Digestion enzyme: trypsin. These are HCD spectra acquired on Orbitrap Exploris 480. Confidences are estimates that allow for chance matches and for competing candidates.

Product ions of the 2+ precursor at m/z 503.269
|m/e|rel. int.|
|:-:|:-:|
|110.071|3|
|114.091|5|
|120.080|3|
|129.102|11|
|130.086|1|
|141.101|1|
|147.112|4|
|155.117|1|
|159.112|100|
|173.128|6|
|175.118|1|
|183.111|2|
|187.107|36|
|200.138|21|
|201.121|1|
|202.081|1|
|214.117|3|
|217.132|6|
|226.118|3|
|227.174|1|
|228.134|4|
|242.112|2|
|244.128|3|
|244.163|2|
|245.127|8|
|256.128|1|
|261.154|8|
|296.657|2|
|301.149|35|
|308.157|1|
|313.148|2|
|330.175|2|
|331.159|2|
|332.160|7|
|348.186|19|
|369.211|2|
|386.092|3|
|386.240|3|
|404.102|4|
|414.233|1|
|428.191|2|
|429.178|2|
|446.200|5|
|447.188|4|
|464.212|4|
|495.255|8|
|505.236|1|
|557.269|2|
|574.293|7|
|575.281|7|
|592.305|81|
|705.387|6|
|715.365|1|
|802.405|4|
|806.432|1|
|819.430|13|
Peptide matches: {"SVNIPFSNK": "99%"}
Chemical formula: C45H72N12O14
Intensity explained: 87%
Bonds covered: 7 of 8
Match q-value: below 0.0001
Measured neutral mass: 1004.523 Da
Peaks accounted for: imm. F at 120.080, y1-H2O at 129.102, y1-NH3 at 130.086, y1 at 147.112, a2 at 159.112, b2 at 187.107, internal NI-CO at 200.138, internal SN at 202.081, internal VN at 214.117, internal PF-CO at 217.132, internal NI at 228.134, y2-NH3 at 244.128, internal PF at 245.127, y2 at 261.154, y5++ at 296.657, b3 at 301.149, y3-H2O at 330.175, y3-NH3 at 331.159, internal PFS at 332.160, y3 at 348.186, a4 at 386.240, b4 at 414.233, internal PFSN at 446.200, y4 at 495.255, y5-H2O at 574.293, y5-NH3 at 575.281, y5 at 592.305, y6 at 705.387, y7-NH3 at 802.405, y7 at 819.430